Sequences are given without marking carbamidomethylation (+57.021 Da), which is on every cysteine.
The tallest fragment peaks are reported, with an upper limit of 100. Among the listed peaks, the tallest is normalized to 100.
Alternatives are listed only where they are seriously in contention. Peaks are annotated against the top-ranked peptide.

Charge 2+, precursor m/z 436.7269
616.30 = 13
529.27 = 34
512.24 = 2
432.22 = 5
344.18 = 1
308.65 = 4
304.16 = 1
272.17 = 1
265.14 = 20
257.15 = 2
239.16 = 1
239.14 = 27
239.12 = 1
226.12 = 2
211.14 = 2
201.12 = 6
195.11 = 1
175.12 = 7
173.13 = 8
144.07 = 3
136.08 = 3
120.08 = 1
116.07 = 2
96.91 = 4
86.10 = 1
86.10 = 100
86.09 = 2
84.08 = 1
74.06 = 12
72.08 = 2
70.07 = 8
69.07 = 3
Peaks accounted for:
* 175.12 = y1 +R
* 304.16 = y2 +E
* 432.22 = y3 +Q
* 529.27 = y4 +P
* 265.14 = y4 2+
* 616.30 = y5 +S
* 308.65 = y5 2+
* 144.07 = b1 +(ac)-T
* 257.15 = b2 +I
* 344.18 = b3 +S
* 512.24 = y4-NH3
* 239.14 = b2-H2O
* 116.07 = a1
* 173.13 = int. IS-CO
* 201.12 = int. IS
* 226.12 = int. PQ
* 70.07 = Imm-P
* 74.06 = Imm-T
* 86.10 = Imm-L/I
Matches:
* (ac)-TISPQER | high, 99%
Elemental formula: C36H61N11O14
Mass error: -0.8 ppm
Explained intensity: 92%
Bonds covered: 6 of 6
Order taken from the database: none

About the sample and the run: The sample originates from Phormidium sp. OSCR. Sample details: material: cell pellet; treatment: 13C-bicarbonate (2% 13C); setting: stirred photobioreactor, 16:8 h light:dark. Protease used: trypsin. Mass spectrometer Q Exactive, fragmentation HCD.